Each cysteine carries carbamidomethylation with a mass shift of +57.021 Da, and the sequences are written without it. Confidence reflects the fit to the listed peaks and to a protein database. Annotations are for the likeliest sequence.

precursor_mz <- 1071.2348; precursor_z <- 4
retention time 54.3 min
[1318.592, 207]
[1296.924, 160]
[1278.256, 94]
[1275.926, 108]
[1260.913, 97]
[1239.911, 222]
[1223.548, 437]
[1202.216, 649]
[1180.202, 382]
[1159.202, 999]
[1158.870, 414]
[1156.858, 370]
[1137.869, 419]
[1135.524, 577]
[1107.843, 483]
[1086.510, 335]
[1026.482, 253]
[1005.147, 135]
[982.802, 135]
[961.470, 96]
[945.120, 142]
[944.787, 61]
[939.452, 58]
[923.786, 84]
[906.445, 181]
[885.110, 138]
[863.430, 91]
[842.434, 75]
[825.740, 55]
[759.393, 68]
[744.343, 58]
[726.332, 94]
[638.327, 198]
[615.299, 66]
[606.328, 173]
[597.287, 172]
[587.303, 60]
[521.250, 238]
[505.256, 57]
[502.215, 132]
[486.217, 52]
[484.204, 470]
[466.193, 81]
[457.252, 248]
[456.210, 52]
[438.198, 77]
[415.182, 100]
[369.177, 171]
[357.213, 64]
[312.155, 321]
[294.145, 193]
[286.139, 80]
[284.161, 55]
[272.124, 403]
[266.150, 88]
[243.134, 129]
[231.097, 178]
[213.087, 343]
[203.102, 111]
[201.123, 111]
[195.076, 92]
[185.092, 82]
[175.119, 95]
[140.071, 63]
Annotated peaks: y1 +R 175.119; y5 521.250; y11++ 638.327; y13++ +LE 759.393; y21+++ 825.740; y22+++ +L 863.430; y23+++ +E 906.445; y24+++ +D 944.787; y25+++ +N 982.802; y26+++ +M 1026.482; y30+++ 1180.202; y32+++ +LE 1260.913; b2 +ET 231.097; b5 +VGD 502.215; b6 +L 615.299; b7 +E 744.343; y5-CH4SO 457.252; y11-CH4SO++ 606.328; b2-H2O 213.087; b3-H2O 312.155; b4-H2O 369.177; b5-H2O 484.204; b6-H2O 597.287; b7-H2O 726.332; a2 203.102; a6 587.303; int VGD 272.124; int GDL 286.139; int GDLE 415.182; int DELQ 486.217; y24+++ M+1 945.120
Interpretation: ETVGDLEAM[Oxidation]NEMNDELQENARETELELREQLDM[Oxidation]AGAR (about even); alternatively ETVGDLEAMNEM[Oxidation]NDELQENARETELELREQLDM[Oxidation]AGAR (about even)
Source protein: Dynactin subunit 1 (DCTN1, Q14203)
Protein positions: 459-495
Observed mass: 4280.910 Da

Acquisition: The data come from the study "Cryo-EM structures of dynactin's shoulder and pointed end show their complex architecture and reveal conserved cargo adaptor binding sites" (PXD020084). The origin of the sample is Homo sapiens. Conditions of this sample: run type: fraction series; material: purified dynactin complex from brain; treatment: BS3 crosslinking; dose: 1.5 mM BS3; time: 2 hours crosslinking at 4 °C; extract: peptide size exclusion crosslink enrichment; fraction: SEC fraction 8. Cleaved with trypsin. The instrument used was Orbitrap Fusion Lumos.